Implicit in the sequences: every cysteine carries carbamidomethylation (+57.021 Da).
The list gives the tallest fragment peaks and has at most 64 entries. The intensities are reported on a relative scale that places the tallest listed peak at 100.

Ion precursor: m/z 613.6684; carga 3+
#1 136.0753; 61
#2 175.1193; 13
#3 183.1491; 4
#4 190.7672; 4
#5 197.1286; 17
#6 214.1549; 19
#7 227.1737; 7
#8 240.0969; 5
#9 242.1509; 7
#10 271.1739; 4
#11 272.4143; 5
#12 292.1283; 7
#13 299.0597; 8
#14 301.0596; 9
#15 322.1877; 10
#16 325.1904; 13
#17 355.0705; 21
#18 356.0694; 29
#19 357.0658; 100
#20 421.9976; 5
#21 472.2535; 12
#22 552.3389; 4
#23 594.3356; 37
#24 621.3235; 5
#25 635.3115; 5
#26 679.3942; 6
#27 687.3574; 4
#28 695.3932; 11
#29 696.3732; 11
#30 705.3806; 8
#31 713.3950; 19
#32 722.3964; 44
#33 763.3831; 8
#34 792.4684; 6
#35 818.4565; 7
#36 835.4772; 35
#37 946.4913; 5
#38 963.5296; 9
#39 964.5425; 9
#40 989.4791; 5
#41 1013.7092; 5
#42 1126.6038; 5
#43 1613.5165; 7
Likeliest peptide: QLPINFYQIQTK(carb)FR
Assignment confidence: very likely, 90%
Not ruled out: n/a
Chemical formula: C86H131N23O22
Calculated monoisotopic mass: 1837.9839 Da
Precursor mass error: -0.3 ppm
Cleavages seen: 8 of 13
Source protein: Proline--tRNA ligase (proS, Q9I502)
Residues: 127-140
Neutral mass: 1837.983 Da
Order taken from the database: Q1-L2, P3-F6, T11-K12
Matched peaks:
175.1193 → y1
322.1877 → y2
594.3356 → y4
722.3964 → y5
835.4772 → y6
963.5296 → y7
1126.6038 → y8
242.1509 → b2
713.3950 → b6
818.4565 → y6-NH3
695.3932 → b6-H2O
696.3732 → b6-NH3
214.1549 → a2
292.1283 → internal YQ
472.2535 → internal PINF
763.3831 → internal PINFYQ
136.0753 → Y immonium

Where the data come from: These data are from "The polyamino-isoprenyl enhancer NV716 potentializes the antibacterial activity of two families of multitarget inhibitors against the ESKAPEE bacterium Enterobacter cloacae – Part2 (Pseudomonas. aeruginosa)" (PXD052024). Organism(s): Pseudomonas aeruginosa BWHPSA046. Sample details: strain: PAO1; material: total cell lysate; extract: streptavidin enrichment of desthiobiotin-clicked proteins. Digestion: trypsin. Acquisition instrument: Q Exactive Plus. Where isotope peaks gave a fragment's charge, it was converted to its singly charged m/z.